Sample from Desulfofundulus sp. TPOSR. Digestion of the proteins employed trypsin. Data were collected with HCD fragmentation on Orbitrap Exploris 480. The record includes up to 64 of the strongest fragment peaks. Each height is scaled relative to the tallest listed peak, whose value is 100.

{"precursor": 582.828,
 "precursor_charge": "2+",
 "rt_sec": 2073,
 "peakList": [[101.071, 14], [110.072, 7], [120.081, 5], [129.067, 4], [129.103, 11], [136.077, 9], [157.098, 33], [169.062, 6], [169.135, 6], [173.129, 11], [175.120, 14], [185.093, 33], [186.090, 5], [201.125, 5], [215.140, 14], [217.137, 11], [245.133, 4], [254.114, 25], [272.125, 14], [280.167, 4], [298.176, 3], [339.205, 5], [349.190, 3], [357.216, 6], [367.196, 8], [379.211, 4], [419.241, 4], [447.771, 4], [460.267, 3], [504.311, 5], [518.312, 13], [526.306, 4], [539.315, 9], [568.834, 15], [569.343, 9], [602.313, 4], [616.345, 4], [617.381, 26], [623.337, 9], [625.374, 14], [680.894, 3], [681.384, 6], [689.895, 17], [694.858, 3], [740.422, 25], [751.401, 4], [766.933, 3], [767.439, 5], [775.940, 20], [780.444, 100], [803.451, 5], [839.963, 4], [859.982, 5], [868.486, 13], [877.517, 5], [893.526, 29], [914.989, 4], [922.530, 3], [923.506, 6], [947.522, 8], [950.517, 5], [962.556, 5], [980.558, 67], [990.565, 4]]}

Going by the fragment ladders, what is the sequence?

The precursor appears at m/z 582.828 with charge 2+; its neutral mass is 1163.641 Da.

y ions, from the C-terminus, starting at water plus a proton (19.018):
y2 215.140: +196.122 = a gap (could be P + V, in either order)
y4 518.312: +303.172 = a gap (could be F + R, in either order)
y5 617.381: +99.069 = V
y6 780.444: +163.063 = Y
y7 893.526: +113.082 = L/I
y8 980.558: +87.032 = S
Spacing between the final y ion and MH+: 184.09 = a gap (could be P + S, in either order)

b ions in order from the N-terminus, measured from a proton (1.007):
b2 185.093: +184.086 = a gap (could be P + S, in either order)
b3 272.125: +87.032 = S
b? 803.451: +531.326 = a gap, not read here
b? 950.517: +147.066 = F
Spacing between the final b ion and MH+ minus water: 196.12 = a gap (could be P + V, in either order)

The complement of y 518.312 lies 156.11 from b 803.451: R

These singly charged ions give only part of the sequence: [184.086]SLYVRF[196.122]. Mass does not tell L from I, so L stands for either.

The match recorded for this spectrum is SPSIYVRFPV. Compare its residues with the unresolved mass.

The gap of 184.086 is SP, calculated 184.085.
The gap of 196.122 is PV, calculated 196.121.
Peptide mass: 1163.634 Da (calculated).

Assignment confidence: secure, 99%
Fragment matches:
| m/z | ion |
|---|---|
| 215.14 | y2 |
| 518.31 | y4 |
| 617.38 | y5 |
| 780.44 | y6 |
| 893.53 | y7 |
| 980.56 | y8 |
| 539.32 | y9++ |
| 185.09 | b2 |
| 272.13 | b3 |
| 803.45 | b7 |
| 950.52 | b8 |
| 962.56 | y8-H2O |
| 254.11 | b3-H2O |
| 367.20 | b4-H2O |
| 157.10 | a2 |
| 173.13 | int SI-CO |
| 201.13 | int SI |
| 280.17 | int PSI-H2O |
| 298.18 | int PSI |
| 419.24 | int YVR |
| 120.08 | immonium F |
| 136.08 | immonium Y |